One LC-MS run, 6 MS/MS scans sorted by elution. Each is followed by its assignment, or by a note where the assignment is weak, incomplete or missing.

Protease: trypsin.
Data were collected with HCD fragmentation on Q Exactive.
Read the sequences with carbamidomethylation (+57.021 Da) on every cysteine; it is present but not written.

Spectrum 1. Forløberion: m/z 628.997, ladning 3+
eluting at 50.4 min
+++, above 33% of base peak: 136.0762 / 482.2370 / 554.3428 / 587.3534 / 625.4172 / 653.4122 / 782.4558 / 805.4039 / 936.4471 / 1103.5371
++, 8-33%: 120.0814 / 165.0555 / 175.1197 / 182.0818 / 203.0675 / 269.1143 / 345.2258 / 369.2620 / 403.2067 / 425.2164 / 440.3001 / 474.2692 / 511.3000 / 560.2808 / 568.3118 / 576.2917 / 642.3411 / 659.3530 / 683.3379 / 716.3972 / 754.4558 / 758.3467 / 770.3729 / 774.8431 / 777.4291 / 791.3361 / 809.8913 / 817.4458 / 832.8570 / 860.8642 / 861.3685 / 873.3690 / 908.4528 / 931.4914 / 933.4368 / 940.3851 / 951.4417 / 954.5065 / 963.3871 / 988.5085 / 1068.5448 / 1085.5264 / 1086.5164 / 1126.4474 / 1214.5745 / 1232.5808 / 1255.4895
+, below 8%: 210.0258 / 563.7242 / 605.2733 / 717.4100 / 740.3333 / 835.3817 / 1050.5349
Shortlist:
- RLVANVEN[Deamidated]GNTELEGLR (very high)
Annotation: y1 = 175.12, y3 = 345.23, b3 = 369.26, b4 = 440.30, y4 = 474.27, b5 = 554.34, b11-H2O²⁺ = 576.29, y5 = 587.35, a6 = 625.42, b6 = 653.41, y6 = 716.40, a7 = 754.46, b7 = 782.46, y7 = 817.45, y8 = 931.49, b9 = 954.51, y9 = 988.51, b10-H2O = 1050.53, b10 = 1068.54, y10-H2O = 1085.53, y10-NH3 = 1086.52, y10 = 1103.54, y11-H2O = 1214.57, y11 = 1232.58

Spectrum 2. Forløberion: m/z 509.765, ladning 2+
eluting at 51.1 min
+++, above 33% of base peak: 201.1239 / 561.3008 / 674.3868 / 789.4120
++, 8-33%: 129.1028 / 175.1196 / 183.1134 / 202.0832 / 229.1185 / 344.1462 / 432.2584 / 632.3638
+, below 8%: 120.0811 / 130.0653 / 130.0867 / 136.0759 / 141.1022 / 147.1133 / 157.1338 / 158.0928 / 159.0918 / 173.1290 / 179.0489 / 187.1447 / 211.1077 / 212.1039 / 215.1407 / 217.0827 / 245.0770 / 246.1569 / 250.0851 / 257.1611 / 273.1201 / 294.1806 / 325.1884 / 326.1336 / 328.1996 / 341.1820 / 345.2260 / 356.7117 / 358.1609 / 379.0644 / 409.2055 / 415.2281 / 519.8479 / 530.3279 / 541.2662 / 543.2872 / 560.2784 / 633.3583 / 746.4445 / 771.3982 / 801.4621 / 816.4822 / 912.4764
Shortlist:
- DLDLESAVR isolated at M+1 (very high)
Annotation: y1-NH3 = 158.09, y1 = 175.12, a2 = 201.12, b2-H2O = 211.11, int. ES = 217.08, b2 = 229.12, y2-NH3 = 257.16, b3-H2O = 326.13, y3-NH3 = 328.20, b3 = 344.15, y3 = 345.23, int. DLE = 358.16, y4-NH3 = 415.23, y4 = 432.26, y5-H2O = 543.29, y5 = 561.30, y6 = 674.39, y7-H2O = 771.40, y7 = 789.41

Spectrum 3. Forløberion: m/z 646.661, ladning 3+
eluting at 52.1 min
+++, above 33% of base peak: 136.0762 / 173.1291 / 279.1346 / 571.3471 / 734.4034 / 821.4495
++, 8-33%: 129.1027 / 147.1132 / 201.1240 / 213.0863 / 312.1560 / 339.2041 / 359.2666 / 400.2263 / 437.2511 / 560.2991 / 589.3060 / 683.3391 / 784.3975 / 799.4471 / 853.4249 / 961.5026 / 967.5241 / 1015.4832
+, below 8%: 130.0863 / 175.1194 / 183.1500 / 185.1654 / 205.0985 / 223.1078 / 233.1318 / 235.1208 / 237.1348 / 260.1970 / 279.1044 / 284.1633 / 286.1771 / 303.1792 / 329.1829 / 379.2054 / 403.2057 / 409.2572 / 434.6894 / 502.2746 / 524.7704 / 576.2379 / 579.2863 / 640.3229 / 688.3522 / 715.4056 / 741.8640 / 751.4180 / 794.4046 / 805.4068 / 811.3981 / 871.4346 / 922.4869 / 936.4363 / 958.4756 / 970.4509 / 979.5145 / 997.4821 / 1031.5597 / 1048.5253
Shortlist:
- SGGGVDPLTDAPAPISAQQR isolated at M+1 (high)
Annotation: y1 = 175.12, y2 = 303.18, y7²⁺ = 400.23, y4 = 502.27, y5 = 589.31, precursor-H2O³⁺ = 640.32, b8 = 683.34, y7 = 799.45, b11 = 970.45

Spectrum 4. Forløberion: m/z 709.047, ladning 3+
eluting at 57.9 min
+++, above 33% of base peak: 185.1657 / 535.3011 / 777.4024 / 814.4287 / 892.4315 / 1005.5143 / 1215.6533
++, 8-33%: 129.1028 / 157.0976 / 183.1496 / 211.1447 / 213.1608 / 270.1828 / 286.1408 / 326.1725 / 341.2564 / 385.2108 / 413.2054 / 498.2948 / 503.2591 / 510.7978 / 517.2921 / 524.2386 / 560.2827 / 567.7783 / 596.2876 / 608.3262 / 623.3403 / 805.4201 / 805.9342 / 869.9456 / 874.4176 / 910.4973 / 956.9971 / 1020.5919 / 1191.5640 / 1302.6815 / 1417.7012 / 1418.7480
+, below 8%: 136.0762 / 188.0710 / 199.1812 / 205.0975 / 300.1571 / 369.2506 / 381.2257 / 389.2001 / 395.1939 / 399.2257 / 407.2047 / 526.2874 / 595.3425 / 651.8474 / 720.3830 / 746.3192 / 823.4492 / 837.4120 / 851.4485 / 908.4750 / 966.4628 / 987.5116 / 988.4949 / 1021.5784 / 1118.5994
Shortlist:
- IVGVEPIDSPILN[Deamidated]GGQPGPHK (very high)
Annotation: y1-H2O = 129.10, int. VG = 157.10, int. PI-CO = 183.15, a2 = 185.17, int. PI = 211.14, b2 = 213.16, b3 = 270.18, int. GVE = 286.14, int. VEP = 326.17, a4 = 341.26, b4 = 369.25, y3 = 381.23, int. VGVE = 385.21, y8²⁺ = 389.20, int. ILN[Deamidated]G = 399.23, int. PIDS = 413.21, b5 = 498.29, y10²⁺ = 503.26, y5 = 535.30, b6 = 595.34, y12²⁺ = 608.33, int. PIDSPI = 623.34, y13²⁺ = 651.85, y7 = 720.38, y8 = 777.40, y16-H2O²⁺ = 805.42, y16²⁺ = 814.43, b8 = 823.45, y17-H2O²⁺ = 869.95, y9 = 892.43, b9 = 910.50, y19²⁺ = 957.00, y10-NH3 = 988.49, y10 = 1005.51, y11 = 1118.60, y12 = 1215.65, y13 = 1302.68, y14 = 1417.70

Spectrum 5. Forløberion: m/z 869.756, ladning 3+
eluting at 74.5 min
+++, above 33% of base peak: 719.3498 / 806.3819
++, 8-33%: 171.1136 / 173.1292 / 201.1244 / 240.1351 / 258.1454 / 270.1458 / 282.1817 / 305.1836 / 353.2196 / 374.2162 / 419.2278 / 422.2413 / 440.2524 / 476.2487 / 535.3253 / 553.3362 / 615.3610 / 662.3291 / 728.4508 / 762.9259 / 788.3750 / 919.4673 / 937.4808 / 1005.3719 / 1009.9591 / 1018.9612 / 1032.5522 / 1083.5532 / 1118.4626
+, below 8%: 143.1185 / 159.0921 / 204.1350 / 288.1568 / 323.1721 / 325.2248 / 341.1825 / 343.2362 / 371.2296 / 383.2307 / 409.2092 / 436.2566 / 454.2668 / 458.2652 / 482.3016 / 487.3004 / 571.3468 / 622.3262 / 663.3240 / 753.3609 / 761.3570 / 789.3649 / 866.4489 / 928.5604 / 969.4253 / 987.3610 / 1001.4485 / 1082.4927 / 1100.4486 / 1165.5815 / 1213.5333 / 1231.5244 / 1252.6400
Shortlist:
- IMM[Oxidation]HQPSAGIGGSASDIAIMAEQFK isolated at M+1 (low)
- IM[Oxidation]MHQPSAGIGGSASDIAIMAEQFK isolated at M+1 (very low)
Annotation (first sequence): y3 = 422.24, y5 = 622.33, y12²⁺ = 662.33, y6 = 753.36, y7 = 866.45, y8-H2O = 919.47, y8 = 937.48, b9 = 969.43, y9-H2O = 1032.55, b10 = 1082.49, y10 = 1165.58, y11 = 1252.64

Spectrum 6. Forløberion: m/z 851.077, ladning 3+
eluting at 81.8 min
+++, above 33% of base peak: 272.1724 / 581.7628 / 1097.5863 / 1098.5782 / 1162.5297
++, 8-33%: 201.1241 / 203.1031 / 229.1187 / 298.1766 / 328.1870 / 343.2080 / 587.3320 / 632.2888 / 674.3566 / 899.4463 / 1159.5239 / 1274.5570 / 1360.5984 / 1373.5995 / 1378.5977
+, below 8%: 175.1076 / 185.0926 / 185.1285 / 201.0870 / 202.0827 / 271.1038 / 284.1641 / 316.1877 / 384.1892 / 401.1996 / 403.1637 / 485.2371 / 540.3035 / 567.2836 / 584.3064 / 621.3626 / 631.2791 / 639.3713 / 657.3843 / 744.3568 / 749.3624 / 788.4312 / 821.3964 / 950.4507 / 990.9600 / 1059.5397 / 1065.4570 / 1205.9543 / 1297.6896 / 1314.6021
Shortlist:
- TTILEVMAEAIDTPDEM[Oxidation]SPFAPR isolated at M+1 (very high)
Annotation: a2 = 175.11, b2-H2O = 185.09, int. AI = 185.13, int. AE = 201.09, int. EV-CO = 201.12, b2 = 203.10, int. EV = 229.12, y2 = 272.17, b3-H2O = 298.18, b3 = 316.19, y3 = 343.21, int. MAEA = 403.16, b5-H2O = 540.30, y10²⁺ = 581.76, y5 = 587.33, y11²⁺ = 632.29, b6-H2O = 639.37, b6 = 657.38, y6 = 674.36, b7 = 788.43, y7 = 821.40, y8 = 950.45, b10 = 1059.54, y9 = 1065.46, y10 = 1162.53, y12-CH4SO = 1314.60, y12-H2O = 1360.60, y12 = 1378.60